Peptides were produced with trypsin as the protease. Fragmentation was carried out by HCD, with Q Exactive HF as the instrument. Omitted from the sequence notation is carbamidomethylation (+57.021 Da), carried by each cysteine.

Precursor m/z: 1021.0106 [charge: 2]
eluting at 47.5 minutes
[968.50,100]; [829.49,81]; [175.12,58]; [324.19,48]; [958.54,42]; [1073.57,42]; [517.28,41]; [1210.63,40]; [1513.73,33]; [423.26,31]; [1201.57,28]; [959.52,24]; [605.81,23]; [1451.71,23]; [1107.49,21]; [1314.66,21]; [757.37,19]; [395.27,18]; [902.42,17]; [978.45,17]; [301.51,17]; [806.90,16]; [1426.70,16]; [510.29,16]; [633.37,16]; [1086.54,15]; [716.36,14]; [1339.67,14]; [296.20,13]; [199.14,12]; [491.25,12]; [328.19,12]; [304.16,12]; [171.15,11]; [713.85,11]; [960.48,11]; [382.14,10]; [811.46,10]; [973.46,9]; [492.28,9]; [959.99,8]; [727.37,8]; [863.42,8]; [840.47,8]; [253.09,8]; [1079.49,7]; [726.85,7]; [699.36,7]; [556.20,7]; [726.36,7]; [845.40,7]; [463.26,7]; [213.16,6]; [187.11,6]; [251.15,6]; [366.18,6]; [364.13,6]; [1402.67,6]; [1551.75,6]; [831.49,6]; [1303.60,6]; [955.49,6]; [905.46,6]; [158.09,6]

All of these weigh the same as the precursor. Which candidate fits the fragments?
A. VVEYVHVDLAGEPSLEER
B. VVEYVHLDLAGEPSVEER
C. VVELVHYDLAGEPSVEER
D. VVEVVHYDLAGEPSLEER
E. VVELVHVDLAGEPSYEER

B, peptide VVEYVHLDLAGEPSVEER.

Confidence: 90%
Labelled peaks: y1 175.12, y2 304.16, y6 716.36, y7 845.40, y8 902.42, y9 973.46, y10 1086.54, y11 1201.57, y12 1314.66, y13 1451.71, y13(2+) 726.36, b2 199.14, b3 328.19, b4 491.25, b6 727.37, b7 840.47, b8 955.49, y1-NH3 158.09, a2 171.15, internal-HLD 366.18, y13(2+) iso1 726.85